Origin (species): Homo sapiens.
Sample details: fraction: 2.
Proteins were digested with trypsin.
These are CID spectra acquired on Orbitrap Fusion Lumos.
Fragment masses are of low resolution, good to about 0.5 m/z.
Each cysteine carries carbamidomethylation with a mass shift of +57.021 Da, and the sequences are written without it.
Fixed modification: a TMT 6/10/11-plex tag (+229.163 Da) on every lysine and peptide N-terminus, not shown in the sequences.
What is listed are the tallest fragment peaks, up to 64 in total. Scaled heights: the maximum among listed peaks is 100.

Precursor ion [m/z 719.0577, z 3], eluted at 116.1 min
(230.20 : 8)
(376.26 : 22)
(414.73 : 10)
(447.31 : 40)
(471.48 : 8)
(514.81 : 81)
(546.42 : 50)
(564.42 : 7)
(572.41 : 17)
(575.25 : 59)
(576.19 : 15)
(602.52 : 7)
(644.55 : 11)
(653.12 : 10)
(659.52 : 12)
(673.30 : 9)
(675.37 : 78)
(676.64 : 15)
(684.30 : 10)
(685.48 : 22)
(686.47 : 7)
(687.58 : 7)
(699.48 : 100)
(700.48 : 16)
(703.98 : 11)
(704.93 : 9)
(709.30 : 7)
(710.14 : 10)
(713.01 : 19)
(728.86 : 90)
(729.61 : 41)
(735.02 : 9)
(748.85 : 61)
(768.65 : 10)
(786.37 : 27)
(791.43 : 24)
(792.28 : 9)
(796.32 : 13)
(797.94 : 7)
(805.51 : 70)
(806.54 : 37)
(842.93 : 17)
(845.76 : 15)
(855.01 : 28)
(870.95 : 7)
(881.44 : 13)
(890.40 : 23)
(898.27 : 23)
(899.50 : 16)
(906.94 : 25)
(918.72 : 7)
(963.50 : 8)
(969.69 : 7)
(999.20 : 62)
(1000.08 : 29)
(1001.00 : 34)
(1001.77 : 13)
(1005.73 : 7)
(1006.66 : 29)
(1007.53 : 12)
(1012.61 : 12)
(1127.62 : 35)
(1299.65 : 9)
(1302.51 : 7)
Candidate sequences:
- LQLDSPEDAEFIVAK with a sodium ion in place of a proton (+21.982 Da) (unlocalised) | 0.90
From protein: 26S proteasome non-ATPase regulatory subunit 3 (PSMD3, O43242)
Taxon: Homo sapiens
Peak assignments:
376.26 → y1 +K
447.31 → y2 +A
546.42 → y3 +V
659.52 → y4 +I
806.54 → y5 +F
514.81 → y7²⁺ +AE(+21.98)
572.41 → y8²⁺ +D
685.48 → y10²⁺ +PE
728.86 → y11²⁺ +S
842.93 → y13²⁺ +LD
906.94 → y14²⁺ +Q
471.48 → b2 +LQ
699.48 → b4 +LD
1012.61 → b7 +SPE
1127.62 → b8 +D
564.42 → b8²⁺
675.37 → b10²⁺ +AE(+21.98)
748.85 → b11²⁺ +F
805.51 → b12²⁺ +I
855.01 → b13²⁺ +V
890.40 → b14²⁺ +A
881.44 → b14-H2O²⁺
786.37 → b5 or y12²⁺
700.48 → b4 M+1